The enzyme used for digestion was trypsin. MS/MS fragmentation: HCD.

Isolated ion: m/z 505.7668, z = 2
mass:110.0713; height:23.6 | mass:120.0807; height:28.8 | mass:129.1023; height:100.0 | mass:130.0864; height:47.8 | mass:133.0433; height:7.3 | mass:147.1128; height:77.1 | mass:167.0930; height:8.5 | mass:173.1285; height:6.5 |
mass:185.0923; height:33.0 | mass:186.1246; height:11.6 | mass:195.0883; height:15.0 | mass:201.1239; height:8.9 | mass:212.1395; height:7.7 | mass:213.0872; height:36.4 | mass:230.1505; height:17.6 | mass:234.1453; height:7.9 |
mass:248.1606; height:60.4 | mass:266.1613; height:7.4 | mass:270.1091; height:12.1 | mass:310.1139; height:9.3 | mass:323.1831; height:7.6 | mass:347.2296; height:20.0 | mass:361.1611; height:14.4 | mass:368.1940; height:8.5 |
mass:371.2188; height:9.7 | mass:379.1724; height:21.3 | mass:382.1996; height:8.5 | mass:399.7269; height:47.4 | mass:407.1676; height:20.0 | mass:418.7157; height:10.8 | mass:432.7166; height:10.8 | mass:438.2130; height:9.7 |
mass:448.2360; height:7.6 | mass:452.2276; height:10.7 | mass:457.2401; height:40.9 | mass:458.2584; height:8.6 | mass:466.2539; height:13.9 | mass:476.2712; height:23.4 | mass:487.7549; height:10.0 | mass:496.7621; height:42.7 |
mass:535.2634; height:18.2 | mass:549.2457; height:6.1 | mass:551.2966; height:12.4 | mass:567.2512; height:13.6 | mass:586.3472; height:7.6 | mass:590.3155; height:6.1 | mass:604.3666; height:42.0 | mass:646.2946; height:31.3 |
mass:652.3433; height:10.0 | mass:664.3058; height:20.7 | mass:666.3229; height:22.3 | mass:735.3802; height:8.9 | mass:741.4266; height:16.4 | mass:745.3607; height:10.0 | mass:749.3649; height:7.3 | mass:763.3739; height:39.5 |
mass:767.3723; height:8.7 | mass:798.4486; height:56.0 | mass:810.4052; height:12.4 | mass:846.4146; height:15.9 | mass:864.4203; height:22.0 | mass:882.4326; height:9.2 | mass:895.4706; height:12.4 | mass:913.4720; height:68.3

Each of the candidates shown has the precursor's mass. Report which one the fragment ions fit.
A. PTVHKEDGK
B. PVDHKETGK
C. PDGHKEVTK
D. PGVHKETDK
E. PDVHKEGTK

C, i.e. PDGHKEVTK.

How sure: 0.99
Peak identities: imm(H) at 110.0713 | y1-H2O+ at 129.1023 | y1-NH3+ at 130.0864 | y1+ at 147.1128 | int. GH-CO at 167.0930 | int. VT-CO at 173.1285 | a2+ at 185.0923 | int. GH at 195.0883 | int. VT at 201.1239 | b2+ at 213.0872 | y2-H2O+ at 230.1505 | y2+ at 248.1606 | int. HK at 266.1613 | b3+ at 270.1091 | int. DGH at 310.1139 | int. GHK at 323.1831 | y3+ at 347.2296 | y6++ at 371.2188 | a4+ at 379.1724 | y7++ at 399.7269 | b4+ at 407.1676 | b8++ at 432.7166 | int. DGHK at 438.2130 | y8-H2O++ at 448.2360 | int. GHKE at 452.2276 | y8++ at 457.2401 | y4-H2O+ at 458.2584 | y4+ at 476.2712 | parent-H2O++ at 496.7621 | b5+ at 535.2634 | y5+ at 604.3666 | b6-H2O+ at 646.2946 | b6+ at 664.3058 | a7+ at 735.3802 | y6+ at 741.4266 | b7-H2O+ at 745.3607 | b7+ at 763.3739 | y7+ at 798.4486 | b8-H2O+ at 846.4146 | b8+ at 864.4203 | y8-H2O+ at 895.4706 | y8+ at 913.4720